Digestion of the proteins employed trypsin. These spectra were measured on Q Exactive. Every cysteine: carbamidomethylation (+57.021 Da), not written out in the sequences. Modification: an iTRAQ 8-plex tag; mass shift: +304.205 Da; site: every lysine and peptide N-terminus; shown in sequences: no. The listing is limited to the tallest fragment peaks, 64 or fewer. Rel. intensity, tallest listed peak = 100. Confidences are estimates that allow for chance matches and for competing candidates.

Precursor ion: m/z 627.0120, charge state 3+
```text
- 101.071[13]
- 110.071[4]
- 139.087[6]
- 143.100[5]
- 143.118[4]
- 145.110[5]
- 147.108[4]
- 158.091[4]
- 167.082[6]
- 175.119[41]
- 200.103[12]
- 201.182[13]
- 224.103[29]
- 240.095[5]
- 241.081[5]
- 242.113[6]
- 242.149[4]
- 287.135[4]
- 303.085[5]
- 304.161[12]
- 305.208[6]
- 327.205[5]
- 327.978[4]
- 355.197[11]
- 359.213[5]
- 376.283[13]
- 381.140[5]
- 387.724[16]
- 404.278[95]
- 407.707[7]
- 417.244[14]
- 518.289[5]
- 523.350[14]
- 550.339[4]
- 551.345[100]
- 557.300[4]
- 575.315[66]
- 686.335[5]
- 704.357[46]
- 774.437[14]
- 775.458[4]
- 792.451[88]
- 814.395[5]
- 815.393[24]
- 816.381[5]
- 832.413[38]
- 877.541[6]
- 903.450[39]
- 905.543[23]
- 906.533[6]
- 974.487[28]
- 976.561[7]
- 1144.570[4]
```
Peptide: VFPSGLAAQEGTIER
Estimated probability: 99%
Next best: none in contention
Mods: only the fixed ones
Calculated mass: 1878.0154 Da
Error: -0.6 ppm
Bonds covered: 12 of 14
Observed mass: 1878.014 Da
Residues whose order the peaks leave open: P3-G5
Peak labels: y1 = 175.119 | y2 = 304.161 | y3 = 417.244 | y4 = 518.289 | y5 = 575.315 | y6 = 704.357 | y7 = 832.413 | y8 = 903.450 | y9 = 974.487 | b1 = 404.278 | b2 = 551.345 | b5 = 792.451 | b6 = 905.543 | b7 = 976.561 | y1-NH3 = 158.091 | y2-NH3 = 287.135 | y5-H2O = 557.300 | y6-H2O = 686.335 | y7-H2O = 814.395 | y7-NH3 = 815.393 | y7-H2O²⁺ = 407.707 | b5-H2O = 774.437 | a1 = 376.283 | a2 = 523.350 | a6 = 877.541 | int(AQ) = 200.103 | int(PSG-H2O) = 224.103 | int(PSG) = 242.113 | int(GLA) = 242.149 | int(PSGL) = 355.197 | imm(Q) = 101.071